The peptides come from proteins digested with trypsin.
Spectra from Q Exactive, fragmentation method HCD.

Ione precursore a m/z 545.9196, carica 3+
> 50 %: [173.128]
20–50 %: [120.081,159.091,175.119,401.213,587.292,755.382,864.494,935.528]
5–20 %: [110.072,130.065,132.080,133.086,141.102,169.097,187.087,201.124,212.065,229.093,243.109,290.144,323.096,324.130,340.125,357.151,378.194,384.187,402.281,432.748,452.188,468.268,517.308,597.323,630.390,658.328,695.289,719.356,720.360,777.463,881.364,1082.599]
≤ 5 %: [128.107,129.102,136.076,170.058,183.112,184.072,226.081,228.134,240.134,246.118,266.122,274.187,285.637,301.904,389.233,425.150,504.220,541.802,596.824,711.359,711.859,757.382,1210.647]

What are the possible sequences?
  DAHQWGWPAWPER: 99%

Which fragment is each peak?
110.072	imm H
159.091	imm W
175.119	y1
285.637	y4-NH3++
324.130	b3
378.194	y6++
384.187	y3-NH3
401.213	y3
452.188	b4
587.292	y4
658.328	y5
695.289	b6
755.382	y6
881.364	b7

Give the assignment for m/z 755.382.
m/z 755.382: y6, the last 6 residues (PAWPER), charge 1+.

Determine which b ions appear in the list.
b3, b4, b6 and b7.

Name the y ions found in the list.
y1, y3, y4, y5 and y6.

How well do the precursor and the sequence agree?
m/z calculated: 545.9199. Resulting error: -0.5 ppm.